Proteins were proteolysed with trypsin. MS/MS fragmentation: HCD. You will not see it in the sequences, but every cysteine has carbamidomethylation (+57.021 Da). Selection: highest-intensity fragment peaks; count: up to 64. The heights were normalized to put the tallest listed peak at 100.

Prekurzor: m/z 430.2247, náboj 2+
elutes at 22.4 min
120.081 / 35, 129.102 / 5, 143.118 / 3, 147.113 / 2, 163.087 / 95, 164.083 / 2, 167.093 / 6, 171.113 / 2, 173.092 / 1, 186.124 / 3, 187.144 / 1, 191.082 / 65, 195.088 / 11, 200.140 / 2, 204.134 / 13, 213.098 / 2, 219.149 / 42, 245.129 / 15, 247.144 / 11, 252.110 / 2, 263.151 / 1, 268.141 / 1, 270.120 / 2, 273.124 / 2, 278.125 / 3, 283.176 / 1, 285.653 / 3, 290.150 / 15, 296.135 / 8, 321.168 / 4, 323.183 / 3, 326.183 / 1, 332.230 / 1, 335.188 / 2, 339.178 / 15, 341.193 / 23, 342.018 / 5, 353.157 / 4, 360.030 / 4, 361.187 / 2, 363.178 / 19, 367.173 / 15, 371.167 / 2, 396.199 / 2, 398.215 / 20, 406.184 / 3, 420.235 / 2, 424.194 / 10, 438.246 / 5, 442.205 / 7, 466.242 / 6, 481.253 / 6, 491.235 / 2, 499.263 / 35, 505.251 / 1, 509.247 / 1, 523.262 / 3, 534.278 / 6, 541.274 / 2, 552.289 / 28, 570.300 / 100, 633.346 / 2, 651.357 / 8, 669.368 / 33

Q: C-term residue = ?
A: It is lysine (K).

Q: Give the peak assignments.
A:
y1	147.113
y2	204.134
y3	341.193
y4	398.215
y5	499.263
y6	570.300
y6++	285.653
y7	669.368
y7++	335.188
b1	191.082
b2	290.150
b3	361.187
y1-H2O	129.102
y2-H2O	186.124
y3-H2O	323.183
y5-H2O	481.253
y6-H2O	552.289
y7-H2O	651.357
y7-H2O++	326.183
a1	163.087
int. VA-CO	143.118
int. GH-CO	167.093
int. VA	171.113
int. AT	173.092
int. GH	195.088
int. GHG	252.110
int. TGH-H2O	278.125
int. TGH	296.135
int. TGHG	353.157
int. ATGH	367.173
Imm-F	120.081

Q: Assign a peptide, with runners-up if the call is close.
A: (carb)-FVATGHGK, probability 0.99